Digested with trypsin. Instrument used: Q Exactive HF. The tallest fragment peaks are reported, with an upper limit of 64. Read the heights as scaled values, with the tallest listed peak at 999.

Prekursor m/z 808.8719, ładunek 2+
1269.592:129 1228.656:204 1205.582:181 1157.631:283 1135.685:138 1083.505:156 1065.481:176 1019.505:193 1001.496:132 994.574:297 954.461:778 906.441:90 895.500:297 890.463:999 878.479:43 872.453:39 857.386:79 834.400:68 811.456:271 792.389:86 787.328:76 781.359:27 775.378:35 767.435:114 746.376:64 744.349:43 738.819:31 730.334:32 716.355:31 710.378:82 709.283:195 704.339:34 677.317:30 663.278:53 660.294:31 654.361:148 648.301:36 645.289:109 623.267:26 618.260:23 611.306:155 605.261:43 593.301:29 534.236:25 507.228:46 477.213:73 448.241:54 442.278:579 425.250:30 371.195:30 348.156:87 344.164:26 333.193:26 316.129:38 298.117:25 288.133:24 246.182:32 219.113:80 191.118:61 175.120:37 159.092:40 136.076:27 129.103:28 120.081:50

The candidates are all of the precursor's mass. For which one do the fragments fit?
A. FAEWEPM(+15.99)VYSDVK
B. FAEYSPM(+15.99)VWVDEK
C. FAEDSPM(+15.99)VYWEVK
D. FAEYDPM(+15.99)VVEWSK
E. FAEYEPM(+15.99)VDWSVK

A

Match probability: 0.99
Assigned peaks: 120.081 [imm. F], 129.103 [y1-H2O], 136.076 [imm. Y], 159.092 [imm. W], 191.118 [a2], 219.113 [b2], 246.182 [y2], 344.164 [internal PM(+15.99)V], 348.156 [b3], 448.241 [y4], 507.228 [internal PM(+15.99)VY], 534.236 [b4], 611.306 [y5], 663.278 [b5], 709.283 [internal PM(+15.99)VYSD], 710.378 [y6], 890.463 [y8-CH4SO], 954.461 [y8], 1019.505 [y9-CH4SO], 1083.505 [y9], 1205.582 [y10-CH4SO], 1269.592 [y10]
Apparently also in the isolation window: TTGEAYVQLPDPGLR [z=2] - 175.120 [y1], 442.278 [y4], 623.267 [b6], 654.361 [y6], 895.500 [y8], 994.574 [y9], 1157.631 [y10]